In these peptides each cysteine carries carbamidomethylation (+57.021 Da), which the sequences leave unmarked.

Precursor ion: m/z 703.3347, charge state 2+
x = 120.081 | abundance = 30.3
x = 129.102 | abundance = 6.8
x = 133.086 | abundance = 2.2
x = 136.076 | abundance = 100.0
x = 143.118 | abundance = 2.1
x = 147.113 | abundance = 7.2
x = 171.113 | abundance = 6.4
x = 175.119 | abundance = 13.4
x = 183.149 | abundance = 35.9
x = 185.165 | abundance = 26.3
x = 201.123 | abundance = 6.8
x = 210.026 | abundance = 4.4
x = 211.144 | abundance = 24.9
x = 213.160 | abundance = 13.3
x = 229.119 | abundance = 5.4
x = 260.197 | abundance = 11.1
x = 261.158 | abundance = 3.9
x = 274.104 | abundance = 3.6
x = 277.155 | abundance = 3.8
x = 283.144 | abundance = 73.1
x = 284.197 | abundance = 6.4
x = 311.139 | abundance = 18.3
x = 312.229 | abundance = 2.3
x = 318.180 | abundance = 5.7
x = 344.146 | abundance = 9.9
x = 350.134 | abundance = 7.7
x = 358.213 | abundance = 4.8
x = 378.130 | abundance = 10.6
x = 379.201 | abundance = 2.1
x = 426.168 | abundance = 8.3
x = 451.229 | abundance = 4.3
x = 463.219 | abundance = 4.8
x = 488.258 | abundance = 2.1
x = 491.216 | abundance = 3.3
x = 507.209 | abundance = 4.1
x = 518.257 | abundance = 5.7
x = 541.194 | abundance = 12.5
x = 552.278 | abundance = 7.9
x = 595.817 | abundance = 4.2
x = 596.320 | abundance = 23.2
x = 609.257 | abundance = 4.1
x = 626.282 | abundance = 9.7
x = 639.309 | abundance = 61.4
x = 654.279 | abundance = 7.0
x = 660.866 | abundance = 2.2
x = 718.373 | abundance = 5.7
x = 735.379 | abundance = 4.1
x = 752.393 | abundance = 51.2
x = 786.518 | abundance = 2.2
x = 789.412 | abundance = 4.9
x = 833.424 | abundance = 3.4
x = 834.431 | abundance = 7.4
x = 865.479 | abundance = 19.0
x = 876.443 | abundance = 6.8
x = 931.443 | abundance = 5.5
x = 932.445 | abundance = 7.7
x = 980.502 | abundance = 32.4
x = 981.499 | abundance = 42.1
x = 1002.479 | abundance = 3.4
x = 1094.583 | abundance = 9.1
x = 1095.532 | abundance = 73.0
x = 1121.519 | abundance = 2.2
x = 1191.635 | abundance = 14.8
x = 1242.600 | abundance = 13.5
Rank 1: YFDDLISTFER
Estimated confidence: 0.99
PTMs: none | Chemical formula: C65H92N14O21 | Monoisotopic mass: 1404.6561 Da | Mass error: -0.9 ppm | Share of listed intensity explained: 62% | Species: Synechocystis sp. | Measured neutral mass: 1404.655 Da | Residues whose order the peaks leave open: F9-E10
Peak identities:
m/z 120.08: imm. F
m/z 136.08: imm. Y
m/z 175.12: y1
m/z 201.12: int(IS)
m/z 229.12: int(DL)
m/z 283.14: a2
m/z 311.14: b2
m/z 344.15: int(DDL)
m/z 378.13: int(FDD)
m/z 426.17: b3
m/z 451.23: y3
m/z 491.22: int(FDDL)
m/z 541.19: b4
m/z 552.28: y4
m/z 626.28: a5
m/z 639.31: y5
m/z 654.28: b5
m/z 752.39: y6
m/z 865.48: y7
m/z 980.50: y8
m/z 1095.53: y9
m/z 1242.60: y10

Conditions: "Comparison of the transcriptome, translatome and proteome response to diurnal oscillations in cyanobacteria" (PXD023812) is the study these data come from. Source species: Synechocystis sp. PCC 6803 substr. GT-I. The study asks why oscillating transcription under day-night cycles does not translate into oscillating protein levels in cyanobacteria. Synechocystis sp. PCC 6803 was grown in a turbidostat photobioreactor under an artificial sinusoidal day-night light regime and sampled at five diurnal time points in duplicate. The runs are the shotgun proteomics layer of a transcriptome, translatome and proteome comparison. Recorded for this sample: strain: PCC 6803 substrain GT-I; material: cells; medium: BG-11; setting: turbidostat photobioreactor, artificial day-night light regime, 7% CO2. Protease for the digest: trypsin. Fragmentation: HCD; instrument: Q Exactive HF.